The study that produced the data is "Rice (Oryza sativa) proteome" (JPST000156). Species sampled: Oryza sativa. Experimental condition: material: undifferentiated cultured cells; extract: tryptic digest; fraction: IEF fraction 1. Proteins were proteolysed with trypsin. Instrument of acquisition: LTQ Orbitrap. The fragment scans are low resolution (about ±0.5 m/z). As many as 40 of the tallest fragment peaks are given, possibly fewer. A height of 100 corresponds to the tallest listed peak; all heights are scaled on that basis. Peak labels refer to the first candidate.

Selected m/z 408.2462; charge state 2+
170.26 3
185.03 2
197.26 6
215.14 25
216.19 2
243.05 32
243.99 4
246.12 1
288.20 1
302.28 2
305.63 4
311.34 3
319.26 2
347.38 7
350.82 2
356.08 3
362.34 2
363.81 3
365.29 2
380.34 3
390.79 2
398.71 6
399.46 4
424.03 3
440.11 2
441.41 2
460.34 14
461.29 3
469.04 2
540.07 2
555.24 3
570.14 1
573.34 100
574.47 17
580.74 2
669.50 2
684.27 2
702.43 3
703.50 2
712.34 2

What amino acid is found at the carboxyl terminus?
K = lysine.

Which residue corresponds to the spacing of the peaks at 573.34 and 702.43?
Gap: 129.09 | Match: glutamate (E) | Residue mass: 129.04

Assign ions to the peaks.
y4 460.34, y5 573.34, y6 702.43, b2 243.05, b3 356.08, y5-H2O 555.24, y6-H2O 684.27, a2 215.14, y4 isotope 461.29, y5 isotope 574.47

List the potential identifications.
1) LEILAEK (almost certain)

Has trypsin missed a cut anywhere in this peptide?
Count: 0.

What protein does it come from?
Probable nucleoredoxin 1-2 (Os03g0405900, Q7Y0F2), residues 323 to 329; it is shared, with other genes numbering 2.

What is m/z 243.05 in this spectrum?
You are looking at b2 at m/z 243.05, which corresponds to the first 2 residues (LE), charge 1+.

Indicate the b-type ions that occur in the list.
b2 and b3.